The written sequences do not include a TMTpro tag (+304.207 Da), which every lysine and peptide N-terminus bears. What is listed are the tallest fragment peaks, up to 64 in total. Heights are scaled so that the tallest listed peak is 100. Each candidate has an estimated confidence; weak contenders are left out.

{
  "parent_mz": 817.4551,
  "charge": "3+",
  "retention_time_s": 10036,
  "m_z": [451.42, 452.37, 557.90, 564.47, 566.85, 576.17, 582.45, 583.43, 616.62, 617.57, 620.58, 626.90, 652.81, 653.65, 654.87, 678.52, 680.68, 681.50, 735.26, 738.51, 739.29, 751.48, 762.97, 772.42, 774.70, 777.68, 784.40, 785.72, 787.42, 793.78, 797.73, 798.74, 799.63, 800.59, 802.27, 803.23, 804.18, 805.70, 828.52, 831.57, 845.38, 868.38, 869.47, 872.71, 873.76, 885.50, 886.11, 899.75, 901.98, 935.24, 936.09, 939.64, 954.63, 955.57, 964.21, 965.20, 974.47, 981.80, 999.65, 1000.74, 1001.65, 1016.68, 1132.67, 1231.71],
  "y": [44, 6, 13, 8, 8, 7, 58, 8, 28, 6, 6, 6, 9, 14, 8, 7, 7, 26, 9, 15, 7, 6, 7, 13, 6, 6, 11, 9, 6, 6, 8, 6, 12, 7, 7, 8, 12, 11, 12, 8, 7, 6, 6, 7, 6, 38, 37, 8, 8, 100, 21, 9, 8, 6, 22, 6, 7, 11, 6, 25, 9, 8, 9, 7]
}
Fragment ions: [(451.42, "y1+"), (452.37, "y1+ iso1"), (557.90, "b8-H2O++"), (564.47, "y2-H2O+"), (566.85, "b8++"), (582.45, "y2+"), (583.43, "y2+ iso1"), (616.62, "b9++"), (681.50, "y3+"), (738.51, "b11++"), (803.23, "b12-H2O++"), (828.52, "y4+"), (831.57, "b5+"), (885.50, "b13++"), (935.24, "b14++"), (1000.74, "b15++ or y15-H2O++"), (1132.67, "b8+"), (1231.71, "b9+")]
Candidate: QGIDLSTLVEDFFVMK
Conf.: 0.90
PTMs: only the fixed ones
Chemical formula: C100[13C]14H182N20[15N]4O32S
Theoretical neutral mass: 2449.3424 Da
Mass error: +0.4 ppm
Cleavages seen: 8 of 15
Species: Homo sapiens
Observed mass: 2449.343 Da
Residues the ladder does not order: Q1-L5, S6-L8, E10-D11

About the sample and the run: Taxon: Homo sapiens. Sample conditions: strain: HEK293T; material: cultured cells; extract: AHA-labelled newly synthesized proteins, streptavidin enrichment. The digest was prepared with trypsin. MS/MS on Orbitrap Fusion Lumos, fragmentation by CID. Expect fragment mass errors of up to 0.5 m/z.